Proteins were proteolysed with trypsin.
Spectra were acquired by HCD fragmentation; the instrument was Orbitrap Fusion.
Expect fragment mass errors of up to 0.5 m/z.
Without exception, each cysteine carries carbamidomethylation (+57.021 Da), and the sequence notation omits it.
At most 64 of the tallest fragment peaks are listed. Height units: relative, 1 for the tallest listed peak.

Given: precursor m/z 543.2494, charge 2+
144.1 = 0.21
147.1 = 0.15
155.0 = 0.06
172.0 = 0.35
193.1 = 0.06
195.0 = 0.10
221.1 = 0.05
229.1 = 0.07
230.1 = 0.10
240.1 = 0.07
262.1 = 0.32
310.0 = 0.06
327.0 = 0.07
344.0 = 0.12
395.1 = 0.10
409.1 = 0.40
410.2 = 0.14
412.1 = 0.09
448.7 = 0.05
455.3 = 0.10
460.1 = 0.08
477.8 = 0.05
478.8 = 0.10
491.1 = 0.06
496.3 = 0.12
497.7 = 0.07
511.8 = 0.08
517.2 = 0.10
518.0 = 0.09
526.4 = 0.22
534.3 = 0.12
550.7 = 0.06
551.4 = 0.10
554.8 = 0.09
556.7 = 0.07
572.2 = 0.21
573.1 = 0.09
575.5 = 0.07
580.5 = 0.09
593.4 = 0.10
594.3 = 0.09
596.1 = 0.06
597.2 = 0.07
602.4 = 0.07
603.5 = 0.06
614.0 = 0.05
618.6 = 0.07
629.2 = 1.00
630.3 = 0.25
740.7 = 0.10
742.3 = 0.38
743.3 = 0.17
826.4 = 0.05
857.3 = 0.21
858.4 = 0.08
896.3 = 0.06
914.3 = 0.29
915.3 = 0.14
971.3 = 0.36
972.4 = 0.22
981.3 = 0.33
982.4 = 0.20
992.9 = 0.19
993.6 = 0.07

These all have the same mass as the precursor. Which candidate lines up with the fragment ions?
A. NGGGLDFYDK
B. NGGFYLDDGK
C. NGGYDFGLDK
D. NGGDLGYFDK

D fits best.

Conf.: 99%
Peaks accounted for:
a2	144.1
y1	147.1
b2-NH3	155.0
b2	172.0
b3	229.1
y2	262.1
b4-NH3	327.0
b4	344.0
y3	409.1
y3 iso1	410.2
y8-H2O++	448.7
p-H2O++	534.3
y4	572.2
y4 iso1	573.1
y5	629.2
y5 iso1	630.3
y6	742.3
y6 iso1	743.3
y7	857.3
y7 iso1	858.4
y8-H2O	896.3
y8	914.3
y8 iso1	915.3
y9	971.3
y9 iso1	972.4